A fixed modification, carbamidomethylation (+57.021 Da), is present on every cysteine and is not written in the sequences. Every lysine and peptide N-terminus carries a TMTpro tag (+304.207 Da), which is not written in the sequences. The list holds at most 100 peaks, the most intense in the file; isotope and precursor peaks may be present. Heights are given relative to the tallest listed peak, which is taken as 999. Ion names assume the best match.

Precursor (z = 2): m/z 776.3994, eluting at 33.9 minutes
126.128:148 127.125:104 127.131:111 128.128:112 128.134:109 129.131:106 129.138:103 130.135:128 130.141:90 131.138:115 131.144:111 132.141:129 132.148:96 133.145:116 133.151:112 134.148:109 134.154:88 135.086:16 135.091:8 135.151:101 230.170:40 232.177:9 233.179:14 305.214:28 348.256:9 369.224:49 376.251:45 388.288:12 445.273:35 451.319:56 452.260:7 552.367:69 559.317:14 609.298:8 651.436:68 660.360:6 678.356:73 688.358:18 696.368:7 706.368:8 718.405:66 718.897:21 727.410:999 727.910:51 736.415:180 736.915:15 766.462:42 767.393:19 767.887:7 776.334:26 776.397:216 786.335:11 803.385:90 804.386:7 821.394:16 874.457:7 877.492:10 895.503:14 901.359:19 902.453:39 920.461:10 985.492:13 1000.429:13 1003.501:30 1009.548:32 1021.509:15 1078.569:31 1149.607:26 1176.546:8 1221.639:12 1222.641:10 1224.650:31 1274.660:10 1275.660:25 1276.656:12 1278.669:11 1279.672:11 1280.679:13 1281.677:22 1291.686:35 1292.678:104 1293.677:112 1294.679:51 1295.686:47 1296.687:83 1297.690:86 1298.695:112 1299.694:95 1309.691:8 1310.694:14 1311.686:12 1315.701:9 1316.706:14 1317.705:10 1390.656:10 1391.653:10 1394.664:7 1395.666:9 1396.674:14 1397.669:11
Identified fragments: y1 = 451.319; y2 = 552.367; y3 = 651.436; y4 = 766.462; y5 = 895.503; y6 = 1009.548; y7 = 1176.546; b1 = 376.251; b4 = 786.335; b5 = 901.359; b6 = 1000.429; y5-H2O = 877.492; y7-H3PO4 = 1078.569; b2-H3PO4 = 445.273; b3-H3PO4 = 559.317; b4-H3PO4 = 688.358; b5-H3PO4 = 803.385; b6-H3PO4 = 902.453; b7-H3PO4 = 1003.501; a1 = 348.256; p-H3PO4²⁺ = 727.410; p-H2O²⁺ = 767.393; p²⁺ = 776.397; cleaved tag = 305.214; reporter ion = 126.128; reporter ion = 127.125; reporter ion = 127.131; reporter ion = 128.128; reporter ion = 128.134; reporter ion = 129.131; reporter ion = 129.138; reporter ion = 130.135; reporter ion = 130.141; reporter ion = 131.138; reporter ion = 131.144; reporter ion = 132.141; reporter ion = 132.148; reporter ion = 133.145; reporter ion = 133.151; reporter ion = 134.148; reporter ion = 134.154; reporter ion = 135.151; p-H3PO4²⁺ isotope = 727.910; b5-H3PO4 isotope = 804.386
Top hit: AS(+79.97)NEDVTK (99%)
Calculated mass: 1550.7838 Da | Precursor error: +0.3 ppm | Explained intensity: 70% | Cleavages seen: 7 of 7 | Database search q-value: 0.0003 | From protein: PC4 and SFRS1-interacting protein (PSIP1, O75475) | Protein positions: 128-135 | Precursor neutral mass: 1550.784 Da | Residues whose order the peaks leave open: none

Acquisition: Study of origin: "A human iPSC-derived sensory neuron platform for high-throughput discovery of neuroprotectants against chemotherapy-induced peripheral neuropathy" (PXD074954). Species sampled: Homo sapiens. Peptides were produced with trypsin as the protease. Recorded with HCD fragmentation (instrument: Orbitrap Ascend).